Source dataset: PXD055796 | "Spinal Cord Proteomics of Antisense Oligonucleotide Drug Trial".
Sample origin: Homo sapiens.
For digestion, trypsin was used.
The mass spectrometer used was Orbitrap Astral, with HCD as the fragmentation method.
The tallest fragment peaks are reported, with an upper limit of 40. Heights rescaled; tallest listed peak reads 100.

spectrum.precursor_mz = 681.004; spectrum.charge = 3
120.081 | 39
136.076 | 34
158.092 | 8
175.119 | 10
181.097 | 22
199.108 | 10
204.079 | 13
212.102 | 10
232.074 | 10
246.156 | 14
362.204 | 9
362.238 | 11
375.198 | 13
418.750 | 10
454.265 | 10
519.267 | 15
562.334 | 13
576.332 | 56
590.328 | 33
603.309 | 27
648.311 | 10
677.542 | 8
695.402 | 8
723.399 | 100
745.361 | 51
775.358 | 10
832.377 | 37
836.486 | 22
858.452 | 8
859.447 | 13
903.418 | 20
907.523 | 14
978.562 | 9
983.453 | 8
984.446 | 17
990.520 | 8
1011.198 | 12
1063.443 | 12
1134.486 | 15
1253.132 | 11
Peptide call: [+304.2071]-AAEFLAAC[+57.0215]AGGDLDEAR [99%]
Elemental formula: C80[13C]7H138N22[15N]2O30S
Matched intensity: 58%
Bonds covered: 12 of 16
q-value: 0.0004
Source protein: Protein phosphatase 1 regulatory subunit 12C (PPP1R12C, Q9BZL4)
Protein positions: 52-68
Observed mass: 2039.990 Da
Stretches of unproven order: A1-E3, G11-D12, L13-D14
Ion assignments: 120.081 = immonium F; 158.092 = y1-NH3; 175.119 = y1; 204.079 = AC[+57.0215]-CO internal; 232.074 = AC[+57.0215] internal; 246.156 = y2; 375.198 = y3; 576.332 = b3; 603.309 = y5; 695.402 = a4; 723.399 = b4; 775.358 = y7; 832.377 = y8; 836.486 = b5; 903.418 = y9; 907.523 = b6; 978.562 = b7; 1063.443 = y10; 1134.486 = y11